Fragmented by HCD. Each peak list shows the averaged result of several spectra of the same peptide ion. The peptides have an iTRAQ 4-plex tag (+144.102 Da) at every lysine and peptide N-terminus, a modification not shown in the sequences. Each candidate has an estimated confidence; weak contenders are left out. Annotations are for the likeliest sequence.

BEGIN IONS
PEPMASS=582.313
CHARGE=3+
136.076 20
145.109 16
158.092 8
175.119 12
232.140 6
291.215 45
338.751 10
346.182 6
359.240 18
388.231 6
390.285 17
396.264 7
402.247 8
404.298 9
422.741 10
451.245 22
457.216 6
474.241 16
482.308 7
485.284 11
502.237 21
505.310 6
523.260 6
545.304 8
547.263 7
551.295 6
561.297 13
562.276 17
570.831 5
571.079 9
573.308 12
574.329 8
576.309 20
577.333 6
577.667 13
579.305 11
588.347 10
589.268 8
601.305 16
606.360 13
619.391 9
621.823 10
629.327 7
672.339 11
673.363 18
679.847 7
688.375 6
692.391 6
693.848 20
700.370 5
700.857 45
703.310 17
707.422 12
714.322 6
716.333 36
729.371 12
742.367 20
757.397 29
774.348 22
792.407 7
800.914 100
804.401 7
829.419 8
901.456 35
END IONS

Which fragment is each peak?
145.11 [cleaved tag], 158.09 [y1-17], 175.12 [y1], 232.14 [b1], 359.24 [y3], 402.25 [b3], 422.74 [b7(2+)], 485.28 [b4-18], 545.30 [y5], 574.33 [b5], 576.31 [parent-18(3+)], 621.82 [y12(2+)], 629.33 [b12(2+)], 672.34 [y13(2+)], 673.36 [y7], 688.38 [b6], 693.85 [b13(2+)], 700.86 [y14(2+)], 729.37 [b14(2+)], 757.40 [y15(2+)], 804.40 [y8], 901.46 [y9]

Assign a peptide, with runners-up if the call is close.
SIGTANRPMGAGEALR [firm]

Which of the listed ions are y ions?
y1, y3, y5, y7, y8, y9, y12, y13, y14 and y15.

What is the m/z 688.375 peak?
For m/z 688.375, the assignment is b6: the first 6 residues (SIGTAN), charge 1+.